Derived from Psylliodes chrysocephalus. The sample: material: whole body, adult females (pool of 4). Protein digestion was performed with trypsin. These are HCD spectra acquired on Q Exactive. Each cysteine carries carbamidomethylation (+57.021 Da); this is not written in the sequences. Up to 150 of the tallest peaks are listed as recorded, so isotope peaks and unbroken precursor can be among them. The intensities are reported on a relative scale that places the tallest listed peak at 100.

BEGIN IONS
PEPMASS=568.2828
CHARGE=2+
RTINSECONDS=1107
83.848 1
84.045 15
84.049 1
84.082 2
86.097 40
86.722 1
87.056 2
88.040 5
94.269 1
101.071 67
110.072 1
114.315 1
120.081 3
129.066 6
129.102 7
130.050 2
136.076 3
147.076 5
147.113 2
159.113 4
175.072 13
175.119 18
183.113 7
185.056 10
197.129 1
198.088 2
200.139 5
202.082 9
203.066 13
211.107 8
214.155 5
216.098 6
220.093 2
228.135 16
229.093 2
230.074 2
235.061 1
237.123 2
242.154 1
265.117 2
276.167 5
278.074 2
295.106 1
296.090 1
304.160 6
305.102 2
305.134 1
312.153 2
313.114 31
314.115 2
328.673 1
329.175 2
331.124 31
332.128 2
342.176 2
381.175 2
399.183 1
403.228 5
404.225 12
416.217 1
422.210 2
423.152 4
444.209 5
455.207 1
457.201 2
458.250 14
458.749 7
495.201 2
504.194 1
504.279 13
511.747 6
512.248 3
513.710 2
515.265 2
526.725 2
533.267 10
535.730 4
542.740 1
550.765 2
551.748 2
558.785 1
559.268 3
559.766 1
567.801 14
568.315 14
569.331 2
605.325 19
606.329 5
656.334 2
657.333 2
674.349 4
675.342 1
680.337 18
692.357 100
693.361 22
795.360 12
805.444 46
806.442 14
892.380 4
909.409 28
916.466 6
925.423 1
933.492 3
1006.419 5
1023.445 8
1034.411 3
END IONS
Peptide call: DSQISTTVER
Confidence: 99%
Mods: none
Molecular formula: C45H78N14O20
Explained intensity: 64%
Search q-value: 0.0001
From protein: Titin (PSYICH_LOCUS13344, A0A9P0D1M7)
Location: 213-222
Precursor neutral mass: 1134.551 Da
Order not fixed by the main ion series: D1-S2
Peaks accounted for: 84.045 imm E-H2O, 86.097 imm L/I, 88.040 a1+, 101.071 imm Q, 175.072 a2+, 175.119 y1+, 185.056 b2-H2O+, 198.088 int. SQ-H2O, 203.066 b2+, 216.098 int. SQ, 304.160 y2+, 313.114 b3-H2O+, 314.115 b3-H2O+ 13C, 331.124 b3+, 332.128 b3+ 13C, 403.228 y3+, 444.209 b4+, 458.250 y8-H2O++, 458.749 y8-H2O++ 13C, 504.279 y4+, 559.268 parent-H2O++, 559.766 parent-H2O++ 13C, 605.325 y5+, 606.329 y5+ 13C, 674.349 y6-H2O+, 692.357 y6+, 693.361 y6+ 13C, 805.444 y7+, 806.442 y7+ 13C, 916.466 y8-NH3+, 933.492 y8+